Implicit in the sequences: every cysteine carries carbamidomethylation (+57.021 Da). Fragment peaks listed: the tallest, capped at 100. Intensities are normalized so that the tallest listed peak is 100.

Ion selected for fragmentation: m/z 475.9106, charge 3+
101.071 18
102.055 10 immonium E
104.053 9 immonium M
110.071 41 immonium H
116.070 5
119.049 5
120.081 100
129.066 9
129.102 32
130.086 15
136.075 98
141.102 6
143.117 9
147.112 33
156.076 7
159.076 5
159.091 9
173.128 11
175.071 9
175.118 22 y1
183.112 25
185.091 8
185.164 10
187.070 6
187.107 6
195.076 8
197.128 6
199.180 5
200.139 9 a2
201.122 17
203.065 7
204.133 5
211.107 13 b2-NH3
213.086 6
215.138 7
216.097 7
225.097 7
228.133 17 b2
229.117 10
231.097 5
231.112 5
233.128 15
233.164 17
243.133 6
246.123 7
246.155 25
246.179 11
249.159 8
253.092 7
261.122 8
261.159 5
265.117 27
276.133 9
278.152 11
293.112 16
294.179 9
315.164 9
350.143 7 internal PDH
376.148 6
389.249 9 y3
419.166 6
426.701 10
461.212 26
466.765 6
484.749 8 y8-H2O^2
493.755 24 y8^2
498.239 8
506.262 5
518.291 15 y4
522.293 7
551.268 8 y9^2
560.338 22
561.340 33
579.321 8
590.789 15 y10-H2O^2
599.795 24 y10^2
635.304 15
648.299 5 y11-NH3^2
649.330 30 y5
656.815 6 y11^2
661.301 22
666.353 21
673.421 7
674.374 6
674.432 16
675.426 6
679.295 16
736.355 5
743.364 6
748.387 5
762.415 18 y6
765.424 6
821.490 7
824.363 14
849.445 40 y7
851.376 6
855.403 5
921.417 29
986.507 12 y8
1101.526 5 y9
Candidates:
1. INPDHSIMETLR (confident, 99%)
Monoisotopic mass: 1424.7082 Da; Mass error: +1.2 ppm; Matched intensity: 25%; Cleavages seen: 10 of 11; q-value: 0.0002; Observed mass: 1424.710 Da; Termini: one end was not made by the enzyme

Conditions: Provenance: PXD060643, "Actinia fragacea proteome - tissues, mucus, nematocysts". Sample origin: Actinia fragacea. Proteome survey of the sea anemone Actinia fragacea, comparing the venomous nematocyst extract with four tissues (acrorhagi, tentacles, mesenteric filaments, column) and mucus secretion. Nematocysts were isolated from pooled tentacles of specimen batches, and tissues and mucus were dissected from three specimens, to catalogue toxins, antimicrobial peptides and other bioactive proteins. Sample conditions: extract: SDT buffer protein extract, trypsin digest. The proteins were cleaved with trypsin. Mass spectrometer used: Q Exactive HF.